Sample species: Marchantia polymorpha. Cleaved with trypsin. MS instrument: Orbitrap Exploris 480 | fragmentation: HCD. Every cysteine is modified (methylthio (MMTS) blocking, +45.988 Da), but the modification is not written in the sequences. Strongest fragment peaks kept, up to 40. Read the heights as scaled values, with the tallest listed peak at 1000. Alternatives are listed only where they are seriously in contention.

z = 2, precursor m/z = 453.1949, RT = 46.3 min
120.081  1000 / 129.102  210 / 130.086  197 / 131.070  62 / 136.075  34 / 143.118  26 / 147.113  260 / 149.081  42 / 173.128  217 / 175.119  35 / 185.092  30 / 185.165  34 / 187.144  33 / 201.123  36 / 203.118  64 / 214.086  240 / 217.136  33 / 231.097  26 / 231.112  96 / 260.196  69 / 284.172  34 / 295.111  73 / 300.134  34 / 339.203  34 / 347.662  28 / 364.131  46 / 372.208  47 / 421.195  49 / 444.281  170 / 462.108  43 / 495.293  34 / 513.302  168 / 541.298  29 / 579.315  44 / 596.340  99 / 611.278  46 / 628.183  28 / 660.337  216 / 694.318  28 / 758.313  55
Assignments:
y1 147.113
y2 260.196
y4 444.281
y5 611.278
y6 758.313
b2 295.111
b3 462.108
y1-H2O 129.102
y1-NH3 130.086
y5-H3PO4 513.302
y6-H3PO4 660.337
y6-CH4SO 694.318
b2-CH4SO 231.112
b3-H3PO4 364.131
b5-H2O 628.183
p-CH4SO 2+ 421.195
internal SI-CO 173.128
internal PS 185.092
internal SI 201.123
immonium F 120.081
Best match: FM[Oxidation]S[Phospho]PSIK (prob. 99%)
Mods: oxidation on M2 and phosphorylation on S3
Theoretical neutral mass: 904.3766 Da
Precursor error: -1.4 ppm
Cleavages seen: 5 of 6
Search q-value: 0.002